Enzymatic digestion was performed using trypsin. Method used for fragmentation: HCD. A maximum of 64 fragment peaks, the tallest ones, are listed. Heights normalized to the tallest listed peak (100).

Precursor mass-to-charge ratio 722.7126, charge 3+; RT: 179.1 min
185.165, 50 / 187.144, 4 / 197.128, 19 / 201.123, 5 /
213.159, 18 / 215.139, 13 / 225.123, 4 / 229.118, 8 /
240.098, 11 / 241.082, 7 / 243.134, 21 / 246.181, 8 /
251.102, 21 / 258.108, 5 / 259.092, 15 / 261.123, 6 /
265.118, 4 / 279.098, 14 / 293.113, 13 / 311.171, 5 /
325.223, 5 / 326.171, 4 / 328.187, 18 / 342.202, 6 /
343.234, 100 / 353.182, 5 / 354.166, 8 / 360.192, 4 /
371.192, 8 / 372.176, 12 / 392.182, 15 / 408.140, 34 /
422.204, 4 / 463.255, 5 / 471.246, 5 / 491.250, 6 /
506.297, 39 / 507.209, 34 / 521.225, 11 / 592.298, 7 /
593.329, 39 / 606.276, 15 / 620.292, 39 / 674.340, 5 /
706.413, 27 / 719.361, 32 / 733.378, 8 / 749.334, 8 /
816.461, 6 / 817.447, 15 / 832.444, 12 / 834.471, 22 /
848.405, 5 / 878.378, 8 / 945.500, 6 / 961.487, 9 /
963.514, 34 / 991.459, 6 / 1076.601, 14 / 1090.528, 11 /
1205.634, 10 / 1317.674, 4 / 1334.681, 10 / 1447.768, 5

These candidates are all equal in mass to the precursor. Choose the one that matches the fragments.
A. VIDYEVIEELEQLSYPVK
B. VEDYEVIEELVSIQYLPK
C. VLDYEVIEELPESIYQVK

A fits best.

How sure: very strong, 99%
Fragment assignments: 343.234 y3, 185.165 a2, 506.297 y4, 620.292 b5, 593.329 y5, 408.140 int DYE, 963.514 y8, 507.209 int DYEV, 719.361 b6, 706.413 y6, 834.471 y7, 251.102 int SY, 243.134 int IE, 197.128 int PV, 213.159 b2, 328.187 b3, 392.182 int IDY, 817.447 y7-NH3, 259.092 int EE, 279.098 int DY, 1076.601 y9, 293.113 int YE, 215.139 int IE-CO, 372.176 int IEE, 832.444 b7, 1090.528 b9, 521.225 int IDYE, 240.098 int EQ-H2O, 1205.634 y10, 1334.681 y11, 961.487 b8, 246.181 y2, 229.118 int ID, 354.166 int IEE-H2O, 371.192 int LEQ, 241.082 int EE-H2O, 592.298 a5, 816.461 y7-H2O, 945.500 y8-H2O, 491.250 b4, 261.123 int YP, 342.202 int EVI, 258.108 int EQ, 471.246 int EVIE, 353.182 int LEQ-H2O, 463.255 a4, 1447.768 y12, 201.123 int LS, 325.223 y3-H2O, 225.123 int IE-H2O, 360.192 int YPV, 265.118 int YE-CO